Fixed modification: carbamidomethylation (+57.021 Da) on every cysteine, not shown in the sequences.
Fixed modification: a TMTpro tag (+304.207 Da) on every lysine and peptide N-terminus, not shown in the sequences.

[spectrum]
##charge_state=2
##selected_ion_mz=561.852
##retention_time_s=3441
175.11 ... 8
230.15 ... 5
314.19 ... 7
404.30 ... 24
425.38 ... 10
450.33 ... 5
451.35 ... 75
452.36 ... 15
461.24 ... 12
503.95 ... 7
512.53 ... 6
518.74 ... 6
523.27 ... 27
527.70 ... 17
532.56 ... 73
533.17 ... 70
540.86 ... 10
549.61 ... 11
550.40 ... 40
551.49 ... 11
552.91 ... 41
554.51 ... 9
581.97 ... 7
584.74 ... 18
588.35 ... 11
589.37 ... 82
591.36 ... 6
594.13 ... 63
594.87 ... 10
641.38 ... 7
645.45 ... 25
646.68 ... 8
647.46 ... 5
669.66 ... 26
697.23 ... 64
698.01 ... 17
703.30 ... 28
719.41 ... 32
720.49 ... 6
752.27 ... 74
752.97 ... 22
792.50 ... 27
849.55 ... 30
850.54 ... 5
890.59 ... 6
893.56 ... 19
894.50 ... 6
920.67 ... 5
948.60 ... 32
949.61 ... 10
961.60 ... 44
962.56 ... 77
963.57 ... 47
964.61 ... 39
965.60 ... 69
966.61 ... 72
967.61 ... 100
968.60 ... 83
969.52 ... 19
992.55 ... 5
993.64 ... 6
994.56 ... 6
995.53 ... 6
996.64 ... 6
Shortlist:
1) VQIFGVR - 0.90
Calculated monoisotopic mass: 1121.6882 Da
Matched intensity: 16%
Bond coverage: 6 of 6
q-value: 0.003
Organism: Homo sapiens
Order not fixed by the main ion series: none
Fragment matches:
175.11 y(1)
314.19 y(3)-NH3
404.30 b(1)
461.24 y(4)-NH3
552.91 parent-H2O^2
591.36 y(5)
645.45 b(3)
719.41 y(6)
720.49 y(6) isotope
792.50 b(4)
849.55 b(5)
850.54 b(5) isotope
920.67 a(6)
948.60 b(6)
949.61 b(6) isotope

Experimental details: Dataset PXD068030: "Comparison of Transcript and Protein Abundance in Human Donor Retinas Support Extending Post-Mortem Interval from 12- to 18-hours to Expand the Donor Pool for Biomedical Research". The sample was obtained from Homo sapiens. The sample: material: retina (macular punch inferior to fovea); mixed in multiplex: post-mortem interval 12 h and 18 h, 7 donors; fraction: high pH fraction 31% acetonitrile. Proteins were subjected to digestion with trypsin. Mass spectrometer: Orbitrap Eclipse. Fragmentation method: CID. Fragment masses are of low resolution, good to about 0.5 m/z.